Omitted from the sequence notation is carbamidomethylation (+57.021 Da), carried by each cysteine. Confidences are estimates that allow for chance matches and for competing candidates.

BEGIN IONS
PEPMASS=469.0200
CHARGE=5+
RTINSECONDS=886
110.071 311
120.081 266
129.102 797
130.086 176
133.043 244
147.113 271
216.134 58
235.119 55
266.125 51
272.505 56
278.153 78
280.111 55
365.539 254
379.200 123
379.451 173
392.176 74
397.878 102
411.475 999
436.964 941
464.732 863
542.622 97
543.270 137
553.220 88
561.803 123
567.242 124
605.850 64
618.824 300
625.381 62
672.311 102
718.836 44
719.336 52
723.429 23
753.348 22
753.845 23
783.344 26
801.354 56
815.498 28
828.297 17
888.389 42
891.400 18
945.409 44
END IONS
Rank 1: AKRPKPHCFNCGSEEHQMK (confidence 99%)
PTMs: only the fixed ones
Chemical formula: C97H153N33O29S3
Theoretical neutral mass: 2340.0674 Da
Backbone bonds with an ion: 10 of 18
Taxon: Homo sapiens
Order not fixed by the main ion series: A1-H7, C8-F9, H16-Q17
Assignments: immonium H at 110.071, immonium F at 120.081, y1-H2O at 129.102, y1-NH3 at 130.086, immonium C(cam) at 133.043, y1 at 147.113, b7+++ at 272.505, y2 at 278.153, y6-H2O++ at 392.176, y4 at 543.270, y9++ at 553.220, b9++ at 561.803, b10++ at 618.824, y5 at 672.311, b12-NH3++ at 718.836, b12-NH3++ isotope at 719.336, y6-H2O at 783.344, y6 at 801.354, b7 at 815.498, y7 at 888.389, b15-NH3++ at 891.400, y8 at 945.409

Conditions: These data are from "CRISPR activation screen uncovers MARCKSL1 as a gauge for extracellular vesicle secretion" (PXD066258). Origin (species): Homo sapiens. The study asks how cells balance plasma membrane budding and late endosome fusion in extracellular vesicle release, following up a CRISPRa screen that identified MARCKSL1 as a regulator of CD63 surface display. These runs are gel bands from TurboID proximity biotinylation pull-downs used to find MARCKSL1 interaction partners in human cells. TurboID streptavidin pull-down gel bands; reduction, alkylation, in-gel trypsin digestion. Cleaved with trypsin. Method used for fragmentation: HCD.